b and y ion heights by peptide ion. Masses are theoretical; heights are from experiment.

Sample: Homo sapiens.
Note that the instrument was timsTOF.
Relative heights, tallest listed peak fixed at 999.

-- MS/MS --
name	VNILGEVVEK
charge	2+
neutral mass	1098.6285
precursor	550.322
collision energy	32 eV
# peak_mz	Relative intensity	Ion
327.203	288	b3
375.224	374	y3
474.292	333	y4
603.335	37	y5
626.351	312	b6
660.356	432	y6
725.419	243	b7
773.440	999	y7
886.524	292	y8
1000.567	115	y9

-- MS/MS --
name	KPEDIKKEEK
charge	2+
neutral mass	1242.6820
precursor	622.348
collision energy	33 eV
# peak_mz	Relative intensity	Ion
405.198	815	y3
470.225	999	b4
533.293	369	y4
583.309	582	b5
661.388	553	y5
711.404	795	b6
774.472	854	y6
839.499	349	b7
889.499	320	y7
968.541	369	b8
1018.542	446	y8
1097.584	456	b9
1115.594	495	y9

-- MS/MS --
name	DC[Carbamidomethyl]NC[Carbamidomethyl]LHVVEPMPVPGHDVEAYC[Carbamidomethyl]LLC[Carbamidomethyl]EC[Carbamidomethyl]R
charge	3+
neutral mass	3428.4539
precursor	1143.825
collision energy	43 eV
# peak_mz	Relative intensity	Ion
335.150	850	y2
390.108	126	b3
800.281	999	b6
939.900	827	y15(2+)
1127.461	425	b9
1244.522	276	y9

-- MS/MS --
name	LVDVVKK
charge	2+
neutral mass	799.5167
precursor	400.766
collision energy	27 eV
# peak_mz	Relative intensity	Ion
275.208	999	y2
374.276	380	y3
473.345	357	y4
588.372	785	y5
687.440	779	y6

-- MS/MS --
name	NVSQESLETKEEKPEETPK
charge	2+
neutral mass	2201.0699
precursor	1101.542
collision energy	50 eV
# peak_mz	Relative intensity	Ion
244.166	617	y2
429.209	872	b4
558.252	744	b5
603.298	680	y5
645.284	999	b6
700.351	744	y6
957.489	478	y8
1214.626	425	y10
1245.596	489	b11
1315.674	138	y11

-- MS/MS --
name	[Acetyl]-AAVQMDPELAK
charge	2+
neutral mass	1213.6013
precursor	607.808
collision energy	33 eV
# peak_mz	Relative intensity	Ion
218.150	514	y2
284.160	355	b3
331.234	210	y3
412.219	373	b4
460.277	350	y4
557.329	999	y5
672.356	527	y6
803.397	616	y7
931.455	728	y8
997.466	224	b9
1030.524	495	y9

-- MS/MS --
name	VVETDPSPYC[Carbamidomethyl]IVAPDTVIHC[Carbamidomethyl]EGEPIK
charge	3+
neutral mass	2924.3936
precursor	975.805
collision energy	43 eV
# peak_mz	Relative intensity	Ion
429.234	705	b4
486.292	472	y4
544.261	438	b5
728.346	164	b7
747.867	554	y13(2+)
783.385	417	y14(2+)
1099.535	349	y19(2+)
1143.051	438	y20(2+)
1191.577	465	y21(2+)
1192.051	999	b21(2+)
1299.614	595	y23(2+)
1565.763	150	y14

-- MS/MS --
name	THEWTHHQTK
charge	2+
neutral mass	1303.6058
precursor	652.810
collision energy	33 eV
# peak_mz	Relative intensity	Ion
368.156	360	b3
513.278	430	y4
554.236	152	b4
650.337	999	y5
751.385	480	y6
929.401	639	b7
937.464	386	y7
1066.506	120	y8
1203.565	291	y9

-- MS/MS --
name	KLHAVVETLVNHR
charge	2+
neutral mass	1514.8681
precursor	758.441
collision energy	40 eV
# peak_mz	Relative intensity	Ion
379.245	759	b3
426.221	833	y3
450.282	703	b4
525.289	999	y4
549.351	370	b5
638.373	194	y5
648.419	435	b6
739.421	601	y6
777.462	500	b7
868.464	638	y7
878.509	638	b8
967.532	675	y8
991.594	592	b9
1066.600	805	y9
1137.637	860	y10
1204.705	83	b11
1274.696	324	y11